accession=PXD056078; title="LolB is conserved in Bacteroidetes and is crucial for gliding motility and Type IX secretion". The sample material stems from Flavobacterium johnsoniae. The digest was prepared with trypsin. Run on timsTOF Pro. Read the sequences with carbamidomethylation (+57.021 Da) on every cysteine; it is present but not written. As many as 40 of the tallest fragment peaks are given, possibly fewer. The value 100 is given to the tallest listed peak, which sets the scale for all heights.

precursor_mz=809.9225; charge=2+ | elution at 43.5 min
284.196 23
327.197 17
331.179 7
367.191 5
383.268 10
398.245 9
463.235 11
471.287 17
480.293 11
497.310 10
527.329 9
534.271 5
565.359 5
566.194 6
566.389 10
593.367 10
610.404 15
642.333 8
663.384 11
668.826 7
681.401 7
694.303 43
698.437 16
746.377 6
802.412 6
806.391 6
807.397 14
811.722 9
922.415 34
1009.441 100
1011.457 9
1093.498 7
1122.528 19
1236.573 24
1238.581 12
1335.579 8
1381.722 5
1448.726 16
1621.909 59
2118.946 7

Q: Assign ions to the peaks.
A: y4 463.24 | y5 534.27 | y6 694.30 | y7 807.40 | y8 922.42 | y9 1009.44 | y10 1122.53 | y11 1236.57 | y13 1448.73 | b3 284.20 | b4 383.27 | b5 497.31 | b6-NH3 593.37

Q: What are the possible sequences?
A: AVIVNLSDICAMNAK, confident, 99%

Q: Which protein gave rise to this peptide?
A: Thiamine-monophosphate kinase (thiL, A5FLT7), residues 80 to 94.

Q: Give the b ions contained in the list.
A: b3, b4 and b5.